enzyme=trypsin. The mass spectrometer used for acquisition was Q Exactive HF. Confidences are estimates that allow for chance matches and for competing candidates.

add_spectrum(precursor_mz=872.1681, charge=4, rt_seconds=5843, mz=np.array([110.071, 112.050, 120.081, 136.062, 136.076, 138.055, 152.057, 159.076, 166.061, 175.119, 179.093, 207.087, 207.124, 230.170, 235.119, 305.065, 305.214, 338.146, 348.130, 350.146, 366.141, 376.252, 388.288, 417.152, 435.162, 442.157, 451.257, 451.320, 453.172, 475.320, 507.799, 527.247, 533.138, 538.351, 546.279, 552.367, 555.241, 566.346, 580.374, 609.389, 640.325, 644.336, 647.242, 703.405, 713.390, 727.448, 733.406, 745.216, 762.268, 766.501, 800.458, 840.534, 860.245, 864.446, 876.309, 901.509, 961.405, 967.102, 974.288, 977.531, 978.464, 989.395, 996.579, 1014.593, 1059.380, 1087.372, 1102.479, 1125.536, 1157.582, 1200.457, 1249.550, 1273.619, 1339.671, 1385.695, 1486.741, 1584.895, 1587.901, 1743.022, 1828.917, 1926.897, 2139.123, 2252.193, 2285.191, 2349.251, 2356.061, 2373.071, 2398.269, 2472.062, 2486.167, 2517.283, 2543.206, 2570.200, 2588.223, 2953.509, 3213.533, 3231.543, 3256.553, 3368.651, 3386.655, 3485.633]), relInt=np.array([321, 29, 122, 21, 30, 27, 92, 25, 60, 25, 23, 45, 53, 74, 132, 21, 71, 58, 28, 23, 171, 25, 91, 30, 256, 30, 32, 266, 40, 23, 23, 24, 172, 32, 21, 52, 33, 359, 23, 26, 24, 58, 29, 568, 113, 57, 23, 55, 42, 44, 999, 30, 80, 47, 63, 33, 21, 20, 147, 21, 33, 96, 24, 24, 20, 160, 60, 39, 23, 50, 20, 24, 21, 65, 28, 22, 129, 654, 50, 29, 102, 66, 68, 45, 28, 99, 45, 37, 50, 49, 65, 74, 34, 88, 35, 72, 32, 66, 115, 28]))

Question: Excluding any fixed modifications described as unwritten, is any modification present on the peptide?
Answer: Yes, as follows: acetylation on the N-terminus, phosphorylation on S4, a TMTpro tag on K13 and a TMTpro tag on K24.

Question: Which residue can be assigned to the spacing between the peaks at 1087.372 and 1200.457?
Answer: The residue matching the gap of 113.085 is leucine or isoleucine (L/I), residue mass 113.084.

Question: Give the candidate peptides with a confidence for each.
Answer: [+42.0106]-GEHS[+79.9663]PDDNIIFFK[+304.2071]GEEDDLTPHDK[+304.2071]
P(correct): 0.99

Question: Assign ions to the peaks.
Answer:
* 800.458 = y4
* 703.405 = y3
* 566.346 = y2
* 110.071 = imm. H
* 451.320 = y1
* 435.162 = b4-H3PO4
* 533.138 = b4
* 366.141 = b3
* 1087.372 = b9
* 974.288 = b8
* 235.119 = internal PH
* 120.081 = imm. F
* 2139.123 = y13
* 989.395 = b9-H3PO4
* 2953.509 = y20
* 860.245 = b7
* 305.214 = whole tag
* 876.309 = b8-H3PO4
* 1102.479 = b10-H3PO4
* 338.146 = a3
* 727.448 = internal FFK[+304.2071]
* 745.216 = b6
* 207.124 = internal PH-CO
* 1828.917 = b13-H3PO4
* 1200.457 = b10
* 762.268 = b7-H3PO4
* 2472.062 = b18
* 2588.223 = b20-H3PO4
* 555.241 = internal PDDNI
* 901.509 = y5
* 451.257 = y5^2
* 442.157 = internal PDDN
* 840.534 = internal IFFK[+304.2071]
* 1926.897 = b13
* 647.242 = b6-H3PO4
* 3485.633 = p
* 348.130 = b3-H2O
* 1014.593 = y6
* 996.579 = y6-H2O
* 507.799 = y6^2
* 350.146 = internal PHD
* 580.374 = internal FK[+304.2071]
* 305.065 = internal HS[+79.9663]
* 1249.550 = b11-H3PO4
* 1059.380 = a9